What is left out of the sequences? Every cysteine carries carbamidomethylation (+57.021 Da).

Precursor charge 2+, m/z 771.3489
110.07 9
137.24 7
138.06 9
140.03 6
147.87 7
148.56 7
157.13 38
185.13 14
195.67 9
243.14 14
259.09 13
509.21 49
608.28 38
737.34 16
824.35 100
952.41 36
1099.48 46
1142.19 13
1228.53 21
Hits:
1. ALEEFQSEVSSCR - very strong, 99%
Mods: only the fixed ones | Elemental formula: C63H100N18O25S | Calculated monoisotopic mass: 1540.6828 Da | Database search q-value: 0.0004 | Taxon: Mus musculus
Peak annotations:
- a2, 157.13
- b2, 185.13
- internal-EE, 259.09
- y4, 509.21
- y5, 608.28
- y6, 737.34
- y7, 824.35
- y8, 952.41
- y9, 1099.48
- y10, 1228.53

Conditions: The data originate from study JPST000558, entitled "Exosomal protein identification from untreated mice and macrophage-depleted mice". Species sampled: Mus musculus. Sample conditions: material: plasma-derived exosomes; treatment: macrophage depletion. The proteins were cleaved with trypsin. Note that the instrument was Q Exactive.